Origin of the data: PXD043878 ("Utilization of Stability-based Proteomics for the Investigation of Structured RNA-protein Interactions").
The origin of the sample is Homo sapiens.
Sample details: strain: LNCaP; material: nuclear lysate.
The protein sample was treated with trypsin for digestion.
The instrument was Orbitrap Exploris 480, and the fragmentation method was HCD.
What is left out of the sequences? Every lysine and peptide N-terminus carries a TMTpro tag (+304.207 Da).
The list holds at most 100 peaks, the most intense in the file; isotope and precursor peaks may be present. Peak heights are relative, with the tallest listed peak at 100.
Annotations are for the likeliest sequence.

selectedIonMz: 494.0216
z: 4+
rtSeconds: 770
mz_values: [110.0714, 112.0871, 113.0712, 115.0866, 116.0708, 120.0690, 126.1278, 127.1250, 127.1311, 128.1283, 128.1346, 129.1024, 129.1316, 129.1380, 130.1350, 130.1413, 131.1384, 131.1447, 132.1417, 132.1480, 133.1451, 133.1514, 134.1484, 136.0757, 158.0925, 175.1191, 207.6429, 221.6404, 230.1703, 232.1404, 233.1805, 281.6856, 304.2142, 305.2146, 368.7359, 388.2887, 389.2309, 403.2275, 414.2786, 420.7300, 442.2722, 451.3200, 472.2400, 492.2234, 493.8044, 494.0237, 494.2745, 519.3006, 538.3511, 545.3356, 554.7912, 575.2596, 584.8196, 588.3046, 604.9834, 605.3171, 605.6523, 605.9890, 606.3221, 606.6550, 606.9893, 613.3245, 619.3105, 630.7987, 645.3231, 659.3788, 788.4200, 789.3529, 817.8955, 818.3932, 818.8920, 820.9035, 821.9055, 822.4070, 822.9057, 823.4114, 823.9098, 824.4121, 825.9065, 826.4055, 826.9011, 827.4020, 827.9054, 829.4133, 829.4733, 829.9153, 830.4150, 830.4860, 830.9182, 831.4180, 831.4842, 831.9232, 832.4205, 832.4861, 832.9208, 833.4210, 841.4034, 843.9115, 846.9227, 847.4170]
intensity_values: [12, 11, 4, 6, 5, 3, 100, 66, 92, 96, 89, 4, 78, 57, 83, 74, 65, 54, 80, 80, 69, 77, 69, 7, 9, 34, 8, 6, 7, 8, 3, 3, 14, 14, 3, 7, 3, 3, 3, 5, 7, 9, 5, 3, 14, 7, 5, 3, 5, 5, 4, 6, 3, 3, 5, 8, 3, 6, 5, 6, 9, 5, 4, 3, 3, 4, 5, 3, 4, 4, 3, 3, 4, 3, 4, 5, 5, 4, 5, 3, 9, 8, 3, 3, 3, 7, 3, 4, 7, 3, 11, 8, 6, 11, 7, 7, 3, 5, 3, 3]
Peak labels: 112.0871 imm(R-NH3), 126.1278 tag reporter, 127.1250 tag reporter, 127.1311 tag reporter, 128.1283 tag reporter, 128.1346 tag reporter, 129.1316 tag reporter, 129.1380 tag reporter, 130.1350 tag reporter, 130.1413 tag reporter, 131.1384 tag reporter, 131.1447 tag reporter, 132.1417 tag reporter, 132.1480 tag reporter, 133.1451 tag reporter, 133.1514 tag reporter, 134.1484 tag reporter, 158.0925 y1-NH3, 175.1191 y1, 281.6856 b2++, 304.2142 y2++, 305.2146 intact tag, 368.7359 y3++, 403.2275 b4++, 494.0237 prec++++, 494.2745 prec++++ isotope, 519.3006 y6++, 545.3356 b2-NH3, 554.7912 b7++, 584.8196 y7++, 619.3105 b8++, 659.3788 b3-NH3, 788.4200 b4-NH3
Possible peptides:
* TRNEMTAEEKR	very high
Modified residues: only the fixed ones
Elemental formula: C69[13C]14H143N21[15N]4O27S
Calculated monoisotopic mass: 1972.0657 Da
Mass error: -4.3 ppm
Protein match: FACT complex subunit SPT16 (SUPT16H, Q9Y5B9)
Location: 464-474
Species: Homo sapiens
Neutral mass: 1972.057 Da
Order not shown by the fragments: T1-R2, N3-E4, T6-A7